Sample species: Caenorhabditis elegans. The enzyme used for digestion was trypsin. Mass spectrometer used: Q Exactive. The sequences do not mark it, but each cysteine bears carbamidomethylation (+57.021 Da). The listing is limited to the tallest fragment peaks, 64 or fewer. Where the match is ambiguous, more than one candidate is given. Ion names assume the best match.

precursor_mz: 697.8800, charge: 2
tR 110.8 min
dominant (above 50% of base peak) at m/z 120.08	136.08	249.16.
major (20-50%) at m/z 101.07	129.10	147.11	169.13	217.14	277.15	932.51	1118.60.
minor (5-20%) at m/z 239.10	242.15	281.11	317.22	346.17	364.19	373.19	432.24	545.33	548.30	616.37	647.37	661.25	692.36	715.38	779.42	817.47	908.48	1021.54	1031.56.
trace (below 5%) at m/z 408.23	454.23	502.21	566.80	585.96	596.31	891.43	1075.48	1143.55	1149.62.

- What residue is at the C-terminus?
  That is lysine (K).

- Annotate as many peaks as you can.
  147.11 → y1 +K
548.30 → y5
647.37 → y6 +V
817.47 → y8 +GL
932.51 → y9 +D
1031.56 → y10 +V
1118.60 → y11 +S
277.15 → b2 +YL
364.19 → b3 +S
129.10 → y1-H2O
346.17 → b3-H2O
249.16 → a2
101.07 → immonium Q
136.08 → immonium Y

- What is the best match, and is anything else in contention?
  YLSVDGLVSSVQK (prob. 0.99)

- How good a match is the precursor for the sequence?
  Calculation gives m/z 697.8799, hence an error of +0.1 ppm.